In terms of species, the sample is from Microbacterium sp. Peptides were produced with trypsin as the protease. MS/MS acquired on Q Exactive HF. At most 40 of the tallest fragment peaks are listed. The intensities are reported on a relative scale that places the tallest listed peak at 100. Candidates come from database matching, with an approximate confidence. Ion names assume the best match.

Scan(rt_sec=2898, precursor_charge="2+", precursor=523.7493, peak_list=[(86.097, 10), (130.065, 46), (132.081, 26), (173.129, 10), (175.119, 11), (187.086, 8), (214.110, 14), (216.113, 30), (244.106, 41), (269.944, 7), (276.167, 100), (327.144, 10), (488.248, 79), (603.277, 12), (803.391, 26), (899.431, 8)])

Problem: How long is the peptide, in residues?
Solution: The peptide has 9 residues.

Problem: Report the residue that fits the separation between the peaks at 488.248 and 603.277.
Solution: The distance between the peaks is 115.029, which fits the residue mass of aspartate (D), 115.027.

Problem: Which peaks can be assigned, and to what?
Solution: 175.119 is y_1 +R; 276.167 is y_2 +T; 488.248 is y_4 +PD; 603.277 is y_5 +D; 803.391 is y_7 +TV; 244.106 is b_2 +GW; 327.144 is b_3-H2O; 216.113 is a_2

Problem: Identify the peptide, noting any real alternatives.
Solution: {"GWTVDPDTR": 0.99}

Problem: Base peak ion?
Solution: The signal at m/z 276.167 is annotated y_2: the last 2 residues (TR), charge 1+.

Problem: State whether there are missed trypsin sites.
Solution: Zero.